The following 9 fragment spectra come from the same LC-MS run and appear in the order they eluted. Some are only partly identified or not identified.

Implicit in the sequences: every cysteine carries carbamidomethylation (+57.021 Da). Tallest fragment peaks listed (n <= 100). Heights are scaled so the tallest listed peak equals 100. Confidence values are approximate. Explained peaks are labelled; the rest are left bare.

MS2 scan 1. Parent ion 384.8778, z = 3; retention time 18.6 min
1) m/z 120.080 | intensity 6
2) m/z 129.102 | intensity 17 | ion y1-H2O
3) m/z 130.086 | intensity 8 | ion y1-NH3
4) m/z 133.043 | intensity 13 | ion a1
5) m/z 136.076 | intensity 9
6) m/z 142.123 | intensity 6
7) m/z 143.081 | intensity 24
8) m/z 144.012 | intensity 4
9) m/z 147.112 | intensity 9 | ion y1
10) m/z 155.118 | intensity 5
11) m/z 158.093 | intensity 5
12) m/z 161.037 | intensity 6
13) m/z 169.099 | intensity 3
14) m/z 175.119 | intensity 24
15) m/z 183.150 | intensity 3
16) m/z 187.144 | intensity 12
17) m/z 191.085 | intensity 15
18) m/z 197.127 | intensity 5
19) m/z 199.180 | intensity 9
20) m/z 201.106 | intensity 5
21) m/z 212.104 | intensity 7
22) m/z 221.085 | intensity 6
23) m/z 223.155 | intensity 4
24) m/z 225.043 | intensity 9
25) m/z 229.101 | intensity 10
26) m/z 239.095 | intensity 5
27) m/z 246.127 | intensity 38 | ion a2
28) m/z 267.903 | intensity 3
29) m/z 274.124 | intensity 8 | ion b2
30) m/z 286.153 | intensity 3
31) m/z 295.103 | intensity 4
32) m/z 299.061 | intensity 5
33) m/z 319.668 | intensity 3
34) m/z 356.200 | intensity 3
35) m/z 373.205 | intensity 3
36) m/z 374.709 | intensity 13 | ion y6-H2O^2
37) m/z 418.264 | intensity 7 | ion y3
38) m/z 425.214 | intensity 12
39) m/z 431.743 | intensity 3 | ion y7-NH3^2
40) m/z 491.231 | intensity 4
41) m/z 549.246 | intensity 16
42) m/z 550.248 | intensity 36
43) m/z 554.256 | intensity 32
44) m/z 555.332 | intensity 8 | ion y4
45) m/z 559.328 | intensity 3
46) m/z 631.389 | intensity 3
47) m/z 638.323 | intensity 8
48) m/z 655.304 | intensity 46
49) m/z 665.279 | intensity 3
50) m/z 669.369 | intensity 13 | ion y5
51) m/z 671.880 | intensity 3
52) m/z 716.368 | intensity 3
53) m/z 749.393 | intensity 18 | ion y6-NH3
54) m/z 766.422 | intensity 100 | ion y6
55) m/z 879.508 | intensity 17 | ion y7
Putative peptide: CIIPNHEK(me)K
Confidence: 70%
Not ruled out: CIIPNHE(me)KK - 15%
The doubt is over which residue is modified.
Species: Homo sapiens; Precursor neutral mass: 1151.612 Da

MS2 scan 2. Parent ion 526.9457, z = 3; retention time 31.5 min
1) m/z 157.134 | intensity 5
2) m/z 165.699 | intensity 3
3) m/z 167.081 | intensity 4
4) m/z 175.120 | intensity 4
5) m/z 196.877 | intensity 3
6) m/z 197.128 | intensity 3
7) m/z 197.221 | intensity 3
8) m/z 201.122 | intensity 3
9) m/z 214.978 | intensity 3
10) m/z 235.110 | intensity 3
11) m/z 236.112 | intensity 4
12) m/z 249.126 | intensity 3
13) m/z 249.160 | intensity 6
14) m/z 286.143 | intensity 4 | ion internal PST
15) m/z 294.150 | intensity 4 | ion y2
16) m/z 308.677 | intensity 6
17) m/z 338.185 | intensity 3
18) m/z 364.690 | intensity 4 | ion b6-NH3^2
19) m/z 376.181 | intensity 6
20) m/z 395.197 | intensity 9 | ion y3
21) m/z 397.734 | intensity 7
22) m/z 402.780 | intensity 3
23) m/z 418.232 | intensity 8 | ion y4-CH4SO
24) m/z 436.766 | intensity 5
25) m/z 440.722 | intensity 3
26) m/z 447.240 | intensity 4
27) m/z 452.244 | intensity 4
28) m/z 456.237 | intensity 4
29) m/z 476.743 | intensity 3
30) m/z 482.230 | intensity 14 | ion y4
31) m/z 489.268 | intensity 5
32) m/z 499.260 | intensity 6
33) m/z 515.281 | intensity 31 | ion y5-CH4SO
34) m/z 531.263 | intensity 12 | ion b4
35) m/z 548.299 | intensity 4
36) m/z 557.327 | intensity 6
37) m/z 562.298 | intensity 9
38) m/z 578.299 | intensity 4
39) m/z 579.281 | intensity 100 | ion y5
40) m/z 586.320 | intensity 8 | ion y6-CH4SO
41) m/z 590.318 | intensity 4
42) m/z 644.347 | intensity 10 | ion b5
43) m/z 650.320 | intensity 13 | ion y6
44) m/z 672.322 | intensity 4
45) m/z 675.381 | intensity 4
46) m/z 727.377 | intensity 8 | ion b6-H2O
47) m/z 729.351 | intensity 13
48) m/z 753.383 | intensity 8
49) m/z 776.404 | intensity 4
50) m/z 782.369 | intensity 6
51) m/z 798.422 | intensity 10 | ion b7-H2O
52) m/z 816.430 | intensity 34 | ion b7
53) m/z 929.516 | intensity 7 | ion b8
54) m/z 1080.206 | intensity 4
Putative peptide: MQK(me)EITALAPSTM(ox)K
Confidence: 70%
Not ruled out: MQKE(me)ITALAPSTM(ox)K - 15%
The doubt is over which residue is modified.
Precursor neutral mass: 1577.815 Da

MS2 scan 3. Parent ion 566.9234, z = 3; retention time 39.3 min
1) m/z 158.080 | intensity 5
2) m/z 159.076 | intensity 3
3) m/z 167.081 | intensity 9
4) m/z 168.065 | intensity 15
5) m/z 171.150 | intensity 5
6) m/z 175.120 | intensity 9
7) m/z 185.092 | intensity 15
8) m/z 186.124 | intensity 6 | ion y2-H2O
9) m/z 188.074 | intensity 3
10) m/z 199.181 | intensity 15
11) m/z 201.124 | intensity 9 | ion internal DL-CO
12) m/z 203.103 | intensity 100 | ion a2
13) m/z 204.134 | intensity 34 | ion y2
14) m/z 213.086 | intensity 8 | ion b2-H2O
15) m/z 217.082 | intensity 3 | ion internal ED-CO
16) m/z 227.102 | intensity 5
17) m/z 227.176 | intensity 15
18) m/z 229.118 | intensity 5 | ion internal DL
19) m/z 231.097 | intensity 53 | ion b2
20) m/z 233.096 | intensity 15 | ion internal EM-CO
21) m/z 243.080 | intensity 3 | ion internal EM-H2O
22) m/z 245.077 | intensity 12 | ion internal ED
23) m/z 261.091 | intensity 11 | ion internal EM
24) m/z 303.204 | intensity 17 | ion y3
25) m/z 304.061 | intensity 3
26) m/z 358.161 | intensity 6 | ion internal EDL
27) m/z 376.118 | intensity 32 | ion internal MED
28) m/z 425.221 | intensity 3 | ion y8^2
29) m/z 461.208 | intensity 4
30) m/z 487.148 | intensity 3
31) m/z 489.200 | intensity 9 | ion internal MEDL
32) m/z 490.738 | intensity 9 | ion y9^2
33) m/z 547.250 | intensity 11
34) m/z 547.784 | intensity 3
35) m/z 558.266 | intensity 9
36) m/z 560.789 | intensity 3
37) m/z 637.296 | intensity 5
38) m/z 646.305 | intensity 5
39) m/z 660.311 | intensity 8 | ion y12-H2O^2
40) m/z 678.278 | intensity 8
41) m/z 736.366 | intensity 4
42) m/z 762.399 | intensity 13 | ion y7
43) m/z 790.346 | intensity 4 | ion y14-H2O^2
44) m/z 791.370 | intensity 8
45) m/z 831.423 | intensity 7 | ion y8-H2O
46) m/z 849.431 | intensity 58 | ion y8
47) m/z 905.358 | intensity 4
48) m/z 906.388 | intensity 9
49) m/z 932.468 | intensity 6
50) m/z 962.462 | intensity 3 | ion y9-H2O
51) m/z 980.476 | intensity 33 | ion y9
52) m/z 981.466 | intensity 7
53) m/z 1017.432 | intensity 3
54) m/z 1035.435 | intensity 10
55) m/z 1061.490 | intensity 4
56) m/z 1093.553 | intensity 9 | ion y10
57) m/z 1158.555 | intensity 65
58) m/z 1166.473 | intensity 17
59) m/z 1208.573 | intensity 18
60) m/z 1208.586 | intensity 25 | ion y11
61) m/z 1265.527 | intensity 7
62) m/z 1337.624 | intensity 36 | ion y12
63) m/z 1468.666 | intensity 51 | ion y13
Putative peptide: TEMEDLMSSK(me)DDVGK
Confidence: 65%
Not ruled out: TEMEDLMSSKD(me)DVGK - 10%; TEMEDLMSSKDD(me)VGK - 10%
The doubt is over which residue is modified.
Species: Homo sapiens; Precursor neutral mass: 1697.748 Da

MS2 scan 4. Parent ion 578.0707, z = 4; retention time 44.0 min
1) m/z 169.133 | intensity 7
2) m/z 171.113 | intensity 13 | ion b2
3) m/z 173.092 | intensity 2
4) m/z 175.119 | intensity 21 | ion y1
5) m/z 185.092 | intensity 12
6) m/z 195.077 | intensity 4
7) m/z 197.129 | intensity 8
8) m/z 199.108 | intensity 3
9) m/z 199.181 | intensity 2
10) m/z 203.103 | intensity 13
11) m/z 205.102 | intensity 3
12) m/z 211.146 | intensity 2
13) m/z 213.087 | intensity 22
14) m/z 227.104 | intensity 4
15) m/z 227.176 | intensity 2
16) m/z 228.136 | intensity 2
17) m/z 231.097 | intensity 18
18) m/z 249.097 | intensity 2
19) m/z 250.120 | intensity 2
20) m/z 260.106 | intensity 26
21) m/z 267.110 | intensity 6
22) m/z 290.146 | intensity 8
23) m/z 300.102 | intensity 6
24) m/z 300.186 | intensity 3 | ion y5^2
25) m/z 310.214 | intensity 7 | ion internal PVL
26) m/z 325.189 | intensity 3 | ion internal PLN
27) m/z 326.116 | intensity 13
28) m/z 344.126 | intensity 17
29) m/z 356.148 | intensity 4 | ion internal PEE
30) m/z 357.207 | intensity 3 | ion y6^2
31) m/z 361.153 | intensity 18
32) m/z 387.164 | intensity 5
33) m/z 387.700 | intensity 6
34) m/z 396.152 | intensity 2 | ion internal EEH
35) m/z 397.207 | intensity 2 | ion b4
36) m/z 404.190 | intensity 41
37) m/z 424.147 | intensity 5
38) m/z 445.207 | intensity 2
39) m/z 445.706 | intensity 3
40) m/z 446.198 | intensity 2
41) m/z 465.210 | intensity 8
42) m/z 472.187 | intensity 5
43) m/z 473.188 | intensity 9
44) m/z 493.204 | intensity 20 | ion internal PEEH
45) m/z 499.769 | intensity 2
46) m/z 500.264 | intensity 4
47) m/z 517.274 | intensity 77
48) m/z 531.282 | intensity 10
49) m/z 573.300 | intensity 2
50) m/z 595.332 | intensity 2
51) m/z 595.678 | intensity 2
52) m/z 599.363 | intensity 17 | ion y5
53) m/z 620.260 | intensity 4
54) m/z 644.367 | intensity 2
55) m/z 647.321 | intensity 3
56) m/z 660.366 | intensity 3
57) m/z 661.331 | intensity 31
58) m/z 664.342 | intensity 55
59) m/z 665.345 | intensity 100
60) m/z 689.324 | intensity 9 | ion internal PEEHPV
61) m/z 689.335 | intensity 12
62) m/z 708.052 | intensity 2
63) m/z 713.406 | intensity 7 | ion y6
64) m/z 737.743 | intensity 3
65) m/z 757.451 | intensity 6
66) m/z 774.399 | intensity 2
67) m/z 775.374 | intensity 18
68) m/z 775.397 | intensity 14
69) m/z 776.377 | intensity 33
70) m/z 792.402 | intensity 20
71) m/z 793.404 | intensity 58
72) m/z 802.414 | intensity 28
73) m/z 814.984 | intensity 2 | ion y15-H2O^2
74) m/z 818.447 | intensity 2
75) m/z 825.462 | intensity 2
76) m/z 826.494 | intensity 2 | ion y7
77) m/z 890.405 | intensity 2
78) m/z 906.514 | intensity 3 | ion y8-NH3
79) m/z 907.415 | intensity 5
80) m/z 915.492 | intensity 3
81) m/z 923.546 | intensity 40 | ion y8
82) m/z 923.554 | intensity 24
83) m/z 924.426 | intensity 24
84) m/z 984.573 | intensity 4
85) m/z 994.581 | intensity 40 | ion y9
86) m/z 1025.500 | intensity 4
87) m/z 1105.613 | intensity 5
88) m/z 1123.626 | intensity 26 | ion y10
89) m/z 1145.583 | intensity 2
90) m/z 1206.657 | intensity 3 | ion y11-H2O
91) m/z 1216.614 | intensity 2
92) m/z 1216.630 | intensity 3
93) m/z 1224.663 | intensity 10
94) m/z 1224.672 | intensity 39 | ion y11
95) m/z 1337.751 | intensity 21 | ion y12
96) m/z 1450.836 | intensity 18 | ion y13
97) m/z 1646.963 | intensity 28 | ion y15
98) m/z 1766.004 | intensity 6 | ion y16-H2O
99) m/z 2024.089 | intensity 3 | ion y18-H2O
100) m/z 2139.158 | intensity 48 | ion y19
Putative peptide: VAPEEHPVLLTEAPLNPK(me)ANR
Confidence: 85%
Chemical formula: C103H169N29O31; Precursor neutral mass: 2308.254 Da

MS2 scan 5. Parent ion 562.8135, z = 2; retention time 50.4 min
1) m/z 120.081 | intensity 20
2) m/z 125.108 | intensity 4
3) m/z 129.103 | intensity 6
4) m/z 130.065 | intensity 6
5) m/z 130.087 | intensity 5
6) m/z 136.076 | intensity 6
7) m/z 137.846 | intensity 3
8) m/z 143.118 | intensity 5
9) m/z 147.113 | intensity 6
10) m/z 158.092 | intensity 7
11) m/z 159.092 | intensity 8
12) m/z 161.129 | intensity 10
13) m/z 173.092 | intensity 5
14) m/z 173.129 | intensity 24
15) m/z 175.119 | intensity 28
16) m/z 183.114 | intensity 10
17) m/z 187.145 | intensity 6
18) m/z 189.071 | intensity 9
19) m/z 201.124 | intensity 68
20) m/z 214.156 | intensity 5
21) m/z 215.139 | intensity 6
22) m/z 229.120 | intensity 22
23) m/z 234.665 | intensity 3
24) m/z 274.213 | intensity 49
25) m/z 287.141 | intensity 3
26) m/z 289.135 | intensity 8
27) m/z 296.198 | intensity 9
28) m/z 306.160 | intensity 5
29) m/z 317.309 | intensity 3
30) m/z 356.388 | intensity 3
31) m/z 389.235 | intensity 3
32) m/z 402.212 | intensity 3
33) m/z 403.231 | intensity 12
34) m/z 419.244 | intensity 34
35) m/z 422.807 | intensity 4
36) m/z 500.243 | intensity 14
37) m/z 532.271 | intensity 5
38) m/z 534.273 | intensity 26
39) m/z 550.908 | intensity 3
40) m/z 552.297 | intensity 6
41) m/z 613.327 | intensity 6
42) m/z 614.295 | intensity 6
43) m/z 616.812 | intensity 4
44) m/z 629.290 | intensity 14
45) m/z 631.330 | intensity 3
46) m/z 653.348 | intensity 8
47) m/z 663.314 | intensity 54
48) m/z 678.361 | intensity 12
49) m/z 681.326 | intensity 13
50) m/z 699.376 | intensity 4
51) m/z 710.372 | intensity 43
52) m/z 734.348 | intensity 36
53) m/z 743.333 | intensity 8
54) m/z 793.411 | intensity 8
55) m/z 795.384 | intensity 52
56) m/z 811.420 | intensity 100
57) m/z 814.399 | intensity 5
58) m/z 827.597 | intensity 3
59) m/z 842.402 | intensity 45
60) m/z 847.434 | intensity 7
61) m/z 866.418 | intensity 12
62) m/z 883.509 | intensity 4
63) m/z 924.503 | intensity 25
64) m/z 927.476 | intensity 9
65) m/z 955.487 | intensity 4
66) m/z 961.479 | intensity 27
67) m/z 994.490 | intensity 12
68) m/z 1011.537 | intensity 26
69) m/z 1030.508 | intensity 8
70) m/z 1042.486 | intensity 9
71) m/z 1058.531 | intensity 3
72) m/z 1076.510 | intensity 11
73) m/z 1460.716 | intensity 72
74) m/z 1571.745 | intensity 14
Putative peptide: none found
Precursor neutral mass: 1123.612 Da

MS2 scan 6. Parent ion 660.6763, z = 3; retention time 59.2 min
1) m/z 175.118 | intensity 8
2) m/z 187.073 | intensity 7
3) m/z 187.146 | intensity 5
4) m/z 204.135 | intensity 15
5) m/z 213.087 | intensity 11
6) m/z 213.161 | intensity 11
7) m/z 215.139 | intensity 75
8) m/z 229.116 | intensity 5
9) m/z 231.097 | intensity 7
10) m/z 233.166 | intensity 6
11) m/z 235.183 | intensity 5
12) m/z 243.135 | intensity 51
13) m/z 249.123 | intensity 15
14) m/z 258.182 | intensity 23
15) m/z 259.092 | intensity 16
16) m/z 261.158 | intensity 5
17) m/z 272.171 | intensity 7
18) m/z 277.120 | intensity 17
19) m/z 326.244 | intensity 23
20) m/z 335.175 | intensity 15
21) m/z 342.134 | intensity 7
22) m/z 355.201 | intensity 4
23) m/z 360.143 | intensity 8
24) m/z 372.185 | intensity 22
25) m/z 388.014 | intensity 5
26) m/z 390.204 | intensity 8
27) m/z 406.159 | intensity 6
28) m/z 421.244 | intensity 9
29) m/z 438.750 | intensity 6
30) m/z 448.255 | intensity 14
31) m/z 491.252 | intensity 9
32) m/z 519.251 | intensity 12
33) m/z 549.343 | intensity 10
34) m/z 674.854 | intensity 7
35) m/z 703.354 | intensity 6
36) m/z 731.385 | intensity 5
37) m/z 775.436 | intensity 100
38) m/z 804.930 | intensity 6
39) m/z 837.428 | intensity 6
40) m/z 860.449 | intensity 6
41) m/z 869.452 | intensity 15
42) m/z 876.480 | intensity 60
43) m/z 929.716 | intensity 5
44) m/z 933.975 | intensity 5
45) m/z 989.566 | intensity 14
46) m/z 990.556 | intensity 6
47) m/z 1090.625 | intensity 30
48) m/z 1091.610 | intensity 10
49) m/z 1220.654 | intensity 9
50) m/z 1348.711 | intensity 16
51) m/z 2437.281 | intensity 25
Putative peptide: no reliable match
Precursor neutral mass: 1979.007 Da

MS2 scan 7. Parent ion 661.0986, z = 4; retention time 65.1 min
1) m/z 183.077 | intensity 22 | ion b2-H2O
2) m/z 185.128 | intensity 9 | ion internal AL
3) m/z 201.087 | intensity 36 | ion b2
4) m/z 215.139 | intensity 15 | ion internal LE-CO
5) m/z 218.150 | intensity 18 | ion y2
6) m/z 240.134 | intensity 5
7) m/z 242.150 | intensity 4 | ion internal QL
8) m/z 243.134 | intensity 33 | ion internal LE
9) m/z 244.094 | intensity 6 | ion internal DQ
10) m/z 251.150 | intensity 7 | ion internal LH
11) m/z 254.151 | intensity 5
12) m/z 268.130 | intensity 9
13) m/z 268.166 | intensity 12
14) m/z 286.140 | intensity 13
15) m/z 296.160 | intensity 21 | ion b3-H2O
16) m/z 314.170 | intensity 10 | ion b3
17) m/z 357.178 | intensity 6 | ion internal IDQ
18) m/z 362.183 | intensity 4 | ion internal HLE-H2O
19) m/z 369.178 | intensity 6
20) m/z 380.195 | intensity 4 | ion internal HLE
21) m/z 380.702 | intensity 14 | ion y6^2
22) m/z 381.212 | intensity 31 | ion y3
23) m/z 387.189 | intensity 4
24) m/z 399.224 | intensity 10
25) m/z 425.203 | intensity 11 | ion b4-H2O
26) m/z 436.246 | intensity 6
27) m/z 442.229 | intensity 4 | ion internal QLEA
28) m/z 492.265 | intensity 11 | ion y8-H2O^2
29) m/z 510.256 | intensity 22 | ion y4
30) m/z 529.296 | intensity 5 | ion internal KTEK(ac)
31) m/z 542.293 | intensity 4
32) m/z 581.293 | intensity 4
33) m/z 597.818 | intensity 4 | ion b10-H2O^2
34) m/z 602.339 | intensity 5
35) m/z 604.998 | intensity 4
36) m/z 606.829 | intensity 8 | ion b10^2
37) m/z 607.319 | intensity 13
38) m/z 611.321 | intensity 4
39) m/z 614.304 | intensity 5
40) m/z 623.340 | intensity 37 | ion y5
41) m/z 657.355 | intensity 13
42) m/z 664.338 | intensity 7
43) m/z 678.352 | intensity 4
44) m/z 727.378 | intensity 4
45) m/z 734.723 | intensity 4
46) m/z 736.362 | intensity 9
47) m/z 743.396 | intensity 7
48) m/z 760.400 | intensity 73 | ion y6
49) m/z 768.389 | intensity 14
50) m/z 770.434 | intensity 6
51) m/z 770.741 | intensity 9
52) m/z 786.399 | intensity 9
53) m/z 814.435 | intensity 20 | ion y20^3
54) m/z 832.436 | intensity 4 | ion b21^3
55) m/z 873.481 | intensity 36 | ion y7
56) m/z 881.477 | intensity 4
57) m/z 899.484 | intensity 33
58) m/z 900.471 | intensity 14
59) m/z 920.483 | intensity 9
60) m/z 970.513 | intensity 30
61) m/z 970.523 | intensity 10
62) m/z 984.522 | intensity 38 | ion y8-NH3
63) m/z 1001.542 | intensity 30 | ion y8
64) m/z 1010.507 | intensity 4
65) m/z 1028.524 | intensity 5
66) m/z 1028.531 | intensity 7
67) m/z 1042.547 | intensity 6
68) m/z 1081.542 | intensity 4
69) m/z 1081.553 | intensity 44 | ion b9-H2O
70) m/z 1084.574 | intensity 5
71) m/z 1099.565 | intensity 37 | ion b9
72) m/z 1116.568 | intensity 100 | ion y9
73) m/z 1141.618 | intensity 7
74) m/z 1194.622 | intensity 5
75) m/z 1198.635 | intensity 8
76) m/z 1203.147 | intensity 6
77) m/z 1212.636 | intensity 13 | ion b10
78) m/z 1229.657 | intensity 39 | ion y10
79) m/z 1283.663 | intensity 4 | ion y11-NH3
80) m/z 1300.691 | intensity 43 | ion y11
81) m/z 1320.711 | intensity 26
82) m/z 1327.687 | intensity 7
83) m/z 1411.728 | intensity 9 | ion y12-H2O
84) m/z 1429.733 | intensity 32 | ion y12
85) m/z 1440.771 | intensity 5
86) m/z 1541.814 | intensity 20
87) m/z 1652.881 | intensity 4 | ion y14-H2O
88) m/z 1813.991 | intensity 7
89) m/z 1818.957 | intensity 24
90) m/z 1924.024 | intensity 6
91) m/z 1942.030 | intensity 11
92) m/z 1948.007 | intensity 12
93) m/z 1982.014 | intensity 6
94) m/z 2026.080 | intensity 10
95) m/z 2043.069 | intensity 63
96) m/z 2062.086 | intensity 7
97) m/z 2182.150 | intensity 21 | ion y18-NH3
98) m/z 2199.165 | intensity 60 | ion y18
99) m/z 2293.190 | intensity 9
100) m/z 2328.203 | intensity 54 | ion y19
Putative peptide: EALEKTEK(ac)QLEAIDQLHLEYAK
Confidence: 50%
Not ruled out: EALEK(ac)TEKQLEAIDQLHLEYAK - 40%
The doubt is over which residue is modified.
Species: Homo sapiens; Precursor neutral mass: 2640.365 Da

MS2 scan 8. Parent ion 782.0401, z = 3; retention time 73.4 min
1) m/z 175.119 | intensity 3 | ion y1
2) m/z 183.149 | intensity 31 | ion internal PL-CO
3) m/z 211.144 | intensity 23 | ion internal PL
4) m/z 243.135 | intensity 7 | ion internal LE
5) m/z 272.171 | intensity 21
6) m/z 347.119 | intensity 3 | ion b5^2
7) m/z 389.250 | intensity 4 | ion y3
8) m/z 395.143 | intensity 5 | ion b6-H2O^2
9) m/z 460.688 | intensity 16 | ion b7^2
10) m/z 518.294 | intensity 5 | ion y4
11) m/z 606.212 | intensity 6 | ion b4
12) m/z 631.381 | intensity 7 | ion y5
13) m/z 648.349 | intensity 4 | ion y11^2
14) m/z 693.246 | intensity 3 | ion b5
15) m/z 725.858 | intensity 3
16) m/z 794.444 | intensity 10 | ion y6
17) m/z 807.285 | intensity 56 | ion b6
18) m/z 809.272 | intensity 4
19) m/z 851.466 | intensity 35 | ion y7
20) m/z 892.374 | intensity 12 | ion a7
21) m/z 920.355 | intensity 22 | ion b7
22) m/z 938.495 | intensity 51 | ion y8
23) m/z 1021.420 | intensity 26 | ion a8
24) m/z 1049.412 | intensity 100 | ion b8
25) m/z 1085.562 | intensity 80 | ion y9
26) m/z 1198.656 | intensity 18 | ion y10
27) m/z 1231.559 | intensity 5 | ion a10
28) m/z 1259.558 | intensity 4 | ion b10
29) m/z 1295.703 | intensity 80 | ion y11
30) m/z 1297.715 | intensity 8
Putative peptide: RCCESNLEPLFSGYIETLR
Confidence: 99%
Chemical formula: C100H158N28O33S2; Species: Homo sapiens; Precursor neutral mass: 2343.098 Da

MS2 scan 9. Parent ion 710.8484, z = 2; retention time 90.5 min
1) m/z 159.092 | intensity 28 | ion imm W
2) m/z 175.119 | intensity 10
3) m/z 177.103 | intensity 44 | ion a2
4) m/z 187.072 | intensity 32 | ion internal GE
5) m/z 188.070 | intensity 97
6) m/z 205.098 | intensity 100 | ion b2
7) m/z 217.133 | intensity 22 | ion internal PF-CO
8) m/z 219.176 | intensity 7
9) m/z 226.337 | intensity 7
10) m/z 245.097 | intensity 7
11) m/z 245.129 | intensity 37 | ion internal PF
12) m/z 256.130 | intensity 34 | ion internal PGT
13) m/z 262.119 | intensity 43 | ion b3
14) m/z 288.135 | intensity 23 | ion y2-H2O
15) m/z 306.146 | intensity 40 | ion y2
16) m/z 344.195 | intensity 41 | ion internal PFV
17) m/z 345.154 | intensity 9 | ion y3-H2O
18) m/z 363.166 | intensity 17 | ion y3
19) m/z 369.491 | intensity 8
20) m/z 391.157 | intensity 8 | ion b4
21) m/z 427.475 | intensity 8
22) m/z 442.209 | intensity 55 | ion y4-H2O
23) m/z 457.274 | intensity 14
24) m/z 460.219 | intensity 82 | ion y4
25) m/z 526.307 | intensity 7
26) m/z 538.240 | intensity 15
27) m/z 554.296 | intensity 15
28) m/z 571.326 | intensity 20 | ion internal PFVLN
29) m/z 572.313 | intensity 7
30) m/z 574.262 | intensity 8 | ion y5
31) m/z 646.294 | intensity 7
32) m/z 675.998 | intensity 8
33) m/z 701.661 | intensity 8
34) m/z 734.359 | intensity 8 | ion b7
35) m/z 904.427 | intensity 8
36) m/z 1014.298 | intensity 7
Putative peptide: GFGEPFVLNPGTW
Confidence: 99%
Chemical formula: C69H93N15O18; Species: Homo sapiens; Precursor neutral mass: 1419.682 Da

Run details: Origin (species): Homo sapiens. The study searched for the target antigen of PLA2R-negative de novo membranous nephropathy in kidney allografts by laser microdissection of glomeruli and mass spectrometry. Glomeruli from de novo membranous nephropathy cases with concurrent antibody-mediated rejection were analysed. Conditions of this sample: material: kidney allograft glomeruli (laser-microdissected, FFPE). The proteins underwent trypsin digestion. Spectra from Q Exactive.